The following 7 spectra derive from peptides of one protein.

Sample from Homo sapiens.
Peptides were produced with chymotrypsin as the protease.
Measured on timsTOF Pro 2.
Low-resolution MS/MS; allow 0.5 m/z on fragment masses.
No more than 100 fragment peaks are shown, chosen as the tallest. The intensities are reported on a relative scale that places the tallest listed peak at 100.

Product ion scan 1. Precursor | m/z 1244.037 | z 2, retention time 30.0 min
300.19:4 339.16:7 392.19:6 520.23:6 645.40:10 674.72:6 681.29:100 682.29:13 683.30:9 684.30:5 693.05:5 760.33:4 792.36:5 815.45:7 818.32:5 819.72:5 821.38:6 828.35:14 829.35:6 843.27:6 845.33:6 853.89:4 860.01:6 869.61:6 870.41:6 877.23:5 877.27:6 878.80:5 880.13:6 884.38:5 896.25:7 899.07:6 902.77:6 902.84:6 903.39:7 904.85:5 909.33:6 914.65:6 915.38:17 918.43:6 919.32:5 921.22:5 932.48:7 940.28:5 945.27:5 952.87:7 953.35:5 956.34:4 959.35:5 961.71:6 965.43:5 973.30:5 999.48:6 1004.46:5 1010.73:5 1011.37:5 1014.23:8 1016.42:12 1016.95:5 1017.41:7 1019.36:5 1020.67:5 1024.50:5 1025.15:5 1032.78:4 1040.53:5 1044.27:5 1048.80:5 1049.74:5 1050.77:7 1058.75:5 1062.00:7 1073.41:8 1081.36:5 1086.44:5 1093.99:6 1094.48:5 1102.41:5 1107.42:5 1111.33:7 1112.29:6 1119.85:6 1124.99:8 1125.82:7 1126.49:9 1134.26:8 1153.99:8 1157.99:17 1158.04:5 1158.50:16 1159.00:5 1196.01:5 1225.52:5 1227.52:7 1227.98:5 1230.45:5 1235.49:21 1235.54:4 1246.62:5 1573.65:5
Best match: GDPSYSYETTEKITSFPESEGY
Posterior probability: 99%
Peak labels:
| m/z | ion |
|---|---|
| 681.29 | y(6) |
| 1157.99 | y(20)(2+) |
| 915.38 | y(8) |
| 828.35 | y(7) |
| 682.29 | y(6) M+1 |
| 1016.42 | y(9) |
| 1153.99 | b(21)(2+) |
| 1073.41 | a(10) |
| 339.16 | b(4)-H2O |
| 829.35 | y(7) M+1 |
| 520.23 | b(5) |
| 1230.45 | b(11) |

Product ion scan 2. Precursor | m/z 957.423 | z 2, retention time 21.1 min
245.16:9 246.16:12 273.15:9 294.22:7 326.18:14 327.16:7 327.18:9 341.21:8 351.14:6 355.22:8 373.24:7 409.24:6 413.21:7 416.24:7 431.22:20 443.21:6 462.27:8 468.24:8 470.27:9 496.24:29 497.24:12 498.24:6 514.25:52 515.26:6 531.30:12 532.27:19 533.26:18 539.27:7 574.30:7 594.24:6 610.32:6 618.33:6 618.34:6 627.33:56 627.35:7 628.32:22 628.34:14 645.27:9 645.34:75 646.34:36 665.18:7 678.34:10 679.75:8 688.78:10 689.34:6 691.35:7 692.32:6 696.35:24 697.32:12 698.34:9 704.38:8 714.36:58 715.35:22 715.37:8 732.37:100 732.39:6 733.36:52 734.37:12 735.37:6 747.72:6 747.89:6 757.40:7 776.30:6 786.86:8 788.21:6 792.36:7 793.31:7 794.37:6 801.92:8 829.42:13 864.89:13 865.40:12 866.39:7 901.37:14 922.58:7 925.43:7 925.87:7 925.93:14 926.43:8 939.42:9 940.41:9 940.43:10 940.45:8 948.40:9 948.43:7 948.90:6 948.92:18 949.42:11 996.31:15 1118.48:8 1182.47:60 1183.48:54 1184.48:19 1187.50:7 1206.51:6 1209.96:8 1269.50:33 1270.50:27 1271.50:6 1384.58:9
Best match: NASASTISPPSSM(+15.99)EEDKF
Posterior probability: 99%
Peak labels:
| m/z | ion |
|---|---|
| 732.37 | b(8) |
| 645.34 | b(7) |
| 1182.47 | y(10) |
| 714.36 | b(8)-H2O |
| 627.33 | b(7)-H2O |
| 1183.48 | y(10) M+1 |
| 514.25 | b(6)-H2O |
| 646.34 | b(7) M+1 |
| 1269.50 | y(11) |
| 1270.50 | y(11) M+1 |
| 431.22 | b(5) |
| 532.27 | b(6) |
| 901.37 | y(7) |
| 326.18 | b(4)-H2O |
| 864.89 | y(16)(2+) |
| 829.42 | b(9) |
| 273.15 | b(3) |
| 245.16 | a(3) |
| 948.40 | prec-H2O(2+) |
| 704.38 | a(8) |
| 926.43 | b(10) |
| 294.22 | y(2) |
| 413.21 | b(5)-H2O |
| 409.24 | y(3) |

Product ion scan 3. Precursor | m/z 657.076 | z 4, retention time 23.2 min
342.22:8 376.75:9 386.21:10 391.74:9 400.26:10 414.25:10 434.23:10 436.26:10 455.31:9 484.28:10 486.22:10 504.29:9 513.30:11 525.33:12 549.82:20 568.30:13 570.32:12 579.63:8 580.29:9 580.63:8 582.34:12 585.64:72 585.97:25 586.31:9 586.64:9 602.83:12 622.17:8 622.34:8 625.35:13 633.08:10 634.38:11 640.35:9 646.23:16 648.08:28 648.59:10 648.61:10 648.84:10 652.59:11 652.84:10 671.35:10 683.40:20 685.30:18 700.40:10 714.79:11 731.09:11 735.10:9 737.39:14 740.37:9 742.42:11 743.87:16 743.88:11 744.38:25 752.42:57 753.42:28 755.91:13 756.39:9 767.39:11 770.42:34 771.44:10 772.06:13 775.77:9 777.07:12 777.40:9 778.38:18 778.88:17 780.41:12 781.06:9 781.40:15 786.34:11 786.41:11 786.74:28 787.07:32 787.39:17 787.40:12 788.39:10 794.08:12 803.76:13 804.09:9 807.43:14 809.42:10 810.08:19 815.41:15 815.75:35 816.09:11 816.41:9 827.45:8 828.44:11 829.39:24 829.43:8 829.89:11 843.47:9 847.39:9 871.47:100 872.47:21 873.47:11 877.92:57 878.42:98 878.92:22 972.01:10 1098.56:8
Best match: ALNRDLSTPGLEKDSGGKTPGDFSY
Posterior probability: 99%
Peak labels:
| m/z | ion |
|---|---|
| 871.47 | b(8) |
| 585.64 | y(17)(3+) |
| 877.92 | y(17)(2+) |
| 752.42 | b(7)-H2O |
| 815.75 | b(24)(3+) |
| 770.42 | b(7) |
| 744.38 | y(14)(2+) |
| 829.39 | y(16)(2+) |
| 872.47 | b(8) M+1 |
| 683.40 | b(6) |
| 685.30 | y(6) |
| 755.91 | b(14)(2+) |
| 570.32 | b(5) |
| 786.34 | y(7) |
| 634.38 | b(12)(2+) |
| 771.44 | b(7) M+1 |
| 972.01 | y(19)(2+) |
| 455.31 | b(4) |

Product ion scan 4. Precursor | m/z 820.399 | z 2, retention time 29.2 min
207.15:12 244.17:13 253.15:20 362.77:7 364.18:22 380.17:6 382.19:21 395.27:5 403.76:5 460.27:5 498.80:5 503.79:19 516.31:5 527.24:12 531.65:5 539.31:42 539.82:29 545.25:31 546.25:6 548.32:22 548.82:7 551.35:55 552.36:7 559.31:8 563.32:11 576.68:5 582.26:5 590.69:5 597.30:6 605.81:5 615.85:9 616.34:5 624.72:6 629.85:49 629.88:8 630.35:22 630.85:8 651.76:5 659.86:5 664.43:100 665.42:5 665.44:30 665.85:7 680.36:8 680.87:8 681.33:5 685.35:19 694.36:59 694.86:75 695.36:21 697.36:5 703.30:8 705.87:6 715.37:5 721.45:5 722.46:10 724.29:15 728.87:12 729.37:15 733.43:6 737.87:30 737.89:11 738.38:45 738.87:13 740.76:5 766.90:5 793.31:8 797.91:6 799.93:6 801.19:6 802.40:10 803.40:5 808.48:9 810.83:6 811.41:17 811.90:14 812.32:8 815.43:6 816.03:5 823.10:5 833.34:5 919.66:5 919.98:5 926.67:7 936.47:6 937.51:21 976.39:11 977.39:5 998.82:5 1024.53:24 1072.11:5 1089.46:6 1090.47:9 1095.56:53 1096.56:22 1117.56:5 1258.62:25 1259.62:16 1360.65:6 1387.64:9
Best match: RSPPLIGSESAYESF
Posterior probability: 99%
Peak labels:
| m/z | ion |
|---|---|
| 664.43 | b(6) |
| 694.36 | b(13)(2+) |
| 551.35 | b(5) |
| 1095.56 | b(11) |
| 629.85 | b(12)(2+) |
| 545.25 | y(4) |
| 737.87 | b(14)(2+) |
| 1258.62 | b(12) |
| 1024.53 | b(10) |
| 1096.56 | b(11) M+1 |
| 548.32 | b(11)(2+) |
| 364.18 | y(3)-H2O |
| 382.19 | y(3) |
| 937.51 | b(9) |
| 253.15 | y(2) |
| 685.35 | y(6)-H2O or b(13)-H2O(2+) |
| 811.41 | prec-H2O(2+) |
| 1259.62 | b(12) M+1 |
| 244.17 | b(2) |
| 527.24 | y(4)-H2O |
| 976.39 | y(9) |
| 1387.64 | b(13) |
| 808.48 | b(8) |
| 703.30 | y(6) |
| 552.36 | b(5) M+1 |
| 546.25 | y(4) M+1 |
| 1089.46 | y(10) |
| 721.45 | b(7) |
| 616.34 | y(5) |
| 919.66 | b(9)-H2O |
| 977.39 | y(9) M+1 |
| 665.42 | b(6) M+1 |

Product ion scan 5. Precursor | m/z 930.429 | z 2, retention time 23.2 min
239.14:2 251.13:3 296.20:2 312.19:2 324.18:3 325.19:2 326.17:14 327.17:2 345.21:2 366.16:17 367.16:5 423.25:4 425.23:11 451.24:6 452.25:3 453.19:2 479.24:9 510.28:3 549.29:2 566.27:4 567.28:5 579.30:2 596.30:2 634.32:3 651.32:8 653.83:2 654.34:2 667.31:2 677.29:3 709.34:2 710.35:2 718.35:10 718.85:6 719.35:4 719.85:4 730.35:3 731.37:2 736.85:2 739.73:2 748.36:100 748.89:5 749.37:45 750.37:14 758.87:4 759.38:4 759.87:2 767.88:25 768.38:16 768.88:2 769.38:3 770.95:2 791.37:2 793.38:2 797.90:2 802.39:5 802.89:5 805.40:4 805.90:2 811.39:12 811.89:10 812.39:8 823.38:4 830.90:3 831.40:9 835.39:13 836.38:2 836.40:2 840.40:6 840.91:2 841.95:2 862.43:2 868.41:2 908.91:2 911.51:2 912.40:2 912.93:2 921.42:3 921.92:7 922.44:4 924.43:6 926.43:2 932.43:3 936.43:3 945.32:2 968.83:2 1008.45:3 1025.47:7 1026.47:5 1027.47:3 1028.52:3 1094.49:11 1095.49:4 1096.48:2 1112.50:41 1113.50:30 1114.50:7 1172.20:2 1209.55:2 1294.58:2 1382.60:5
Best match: SYDISEKTTSPPEVSGY
Posterior probability: 99%
Peak labels:
| m/z | ion |
|---|---|
| 748.36 | y(7) |
| 1112.50 | b(10) |
| 1113.50 | b(10) M+1 |
| 767.88 | b(14)(2+) |
| 366.16 | b(3) |
| 326.17 | y(3) |
| 835.39 | y(8) |
| 811.39 | b(15)(2+) |
| 425.23 | y(4) |
| 1094.49 | b(10)-H2O |
| 718.35 | b(13)(2+) |
| 479.24 | b(4) |
| 651.32 | y(6) |
| 1025.47 | b(9) |
| 924.43 | b(8) |
| 451.24 | a(4) |
| 367.16 | b(3) M+1 |
| 1026.47 | b(9) M+1 |
| 566.27 | b(5) |
| 823.38 | b(7) |
| 677.29 | b(6)-H2O |
| 936.43 | y(9) |
| 251.13 | b(2) |
| 1008.45 | b(9)-NH3 |
| 921.42 | prec-H2O(2+) |
| 730.35 | y(7)-H2O |
| 634.32 | y(6)-NH3 |
| 239.14 | y(2) |
| 1294.58 | y(12) |
| 836.38 | y(8) M+1 |
| 1209.55 | b(11) |

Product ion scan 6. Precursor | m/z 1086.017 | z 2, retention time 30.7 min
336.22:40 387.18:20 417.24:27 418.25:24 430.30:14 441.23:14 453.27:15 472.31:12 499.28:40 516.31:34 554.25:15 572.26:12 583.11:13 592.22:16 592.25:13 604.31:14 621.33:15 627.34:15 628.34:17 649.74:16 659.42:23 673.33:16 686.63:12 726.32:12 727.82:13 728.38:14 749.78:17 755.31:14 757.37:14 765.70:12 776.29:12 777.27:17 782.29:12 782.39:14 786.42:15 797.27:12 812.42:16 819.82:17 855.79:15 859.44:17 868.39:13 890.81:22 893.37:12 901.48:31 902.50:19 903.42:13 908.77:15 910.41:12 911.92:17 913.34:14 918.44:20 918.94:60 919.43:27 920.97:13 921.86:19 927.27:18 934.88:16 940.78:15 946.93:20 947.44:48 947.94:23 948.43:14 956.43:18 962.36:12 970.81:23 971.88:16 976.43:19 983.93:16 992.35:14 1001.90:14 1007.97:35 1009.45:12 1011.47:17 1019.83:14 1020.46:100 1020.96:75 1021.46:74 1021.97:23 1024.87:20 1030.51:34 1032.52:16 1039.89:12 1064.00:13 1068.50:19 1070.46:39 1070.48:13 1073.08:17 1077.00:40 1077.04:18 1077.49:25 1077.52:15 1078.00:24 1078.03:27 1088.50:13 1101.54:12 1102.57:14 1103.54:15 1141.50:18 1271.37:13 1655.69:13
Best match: VM(+15.99)AVVDKAAEAGGAEEQYGFL
Posterior probability: 99%
Peak labels:
| m/z | ion |
|---|---|
| 1020.46 | b(20)(2+) |
| 336.22 | y(3) |
| 1077.00 | prec-H2O(2+) |
| 499.28 | y(4) |
| 1070.46 | y(10) |
| 516.31 | b(5) |
| 1030.51 | b(10) |
| 901.48 | b(9) |
| 417.24 | b(4) |
| 902.50 | b(9) M+1 |
| 1141.50 | y(11) |
| 956.43 | y(8) |
| 812.42 | b(8)-H2O |
| 627.34 | y(5) |
| 1655.69 | y(16) |
| 868.39 | y(7)-NH3 |
| 1101.54 | b(11) |

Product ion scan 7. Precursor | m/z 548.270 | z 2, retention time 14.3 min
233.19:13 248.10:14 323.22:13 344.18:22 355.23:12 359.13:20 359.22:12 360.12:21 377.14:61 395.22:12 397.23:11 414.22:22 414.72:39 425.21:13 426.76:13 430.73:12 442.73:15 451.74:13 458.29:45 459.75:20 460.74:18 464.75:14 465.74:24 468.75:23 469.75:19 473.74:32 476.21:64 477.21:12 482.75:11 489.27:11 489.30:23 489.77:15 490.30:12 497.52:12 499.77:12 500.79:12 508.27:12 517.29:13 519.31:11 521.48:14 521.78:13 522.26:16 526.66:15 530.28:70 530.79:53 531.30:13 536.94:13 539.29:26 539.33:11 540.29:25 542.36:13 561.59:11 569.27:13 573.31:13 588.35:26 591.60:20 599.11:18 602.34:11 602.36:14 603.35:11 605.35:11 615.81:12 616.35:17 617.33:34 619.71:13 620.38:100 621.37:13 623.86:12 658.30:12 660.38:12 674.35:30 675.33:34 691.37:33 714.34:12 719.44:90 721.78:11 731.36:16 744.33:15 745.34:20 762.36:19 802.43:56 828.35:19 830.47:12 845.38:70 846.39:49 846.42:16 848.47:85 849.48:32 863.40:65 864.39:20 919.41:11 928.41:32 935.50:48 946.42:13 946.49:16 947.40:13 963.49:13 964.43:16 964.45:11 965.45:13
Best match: C(+57.02)SEVKASTTL
Posterior probability: 99%
Peak labels:
| m/z | ion |
|---|---|
| 620.38 | y(6) |
| 719.44 | y(7) |
| 848.47 | y(8) |
| 845.38 | b(8)-H2O |
| 863.40 | b(8) |
| 476.21 | b(4) |
| 377.14 | b(3) |
| 846.39 | b(8)-H2O M+1 |
| 935.50 | y(9) |
| 675.33 | b(6) |
| 849.48 | y(8) M+1 |
| 539.29 | prec-H2O(2+) |
| 359.13 | b(3)-H2O |
| 745.34 | b(7)-NH3 |
| 864.39 | b(8) M+1 |
| 762.36 | b(7) |
| 964.43 | b(9) |
| 744.33 | b(7)-H2O |
| 602.36 | y(6)-H2O |
| 248.10 | b(2) |
| 946.42 | b(9)-H2O |
| 233.19 | y(2) |
| 621.37 | y(6) M+1 |
| 658.30 | b(6)-NH3 |
| 477.21 | b(4) M+1 |
| 830.47 | y(8)-H2O |

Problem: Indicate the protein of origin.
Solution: Microtubule-associated protein 1B (MAP1B, P46821).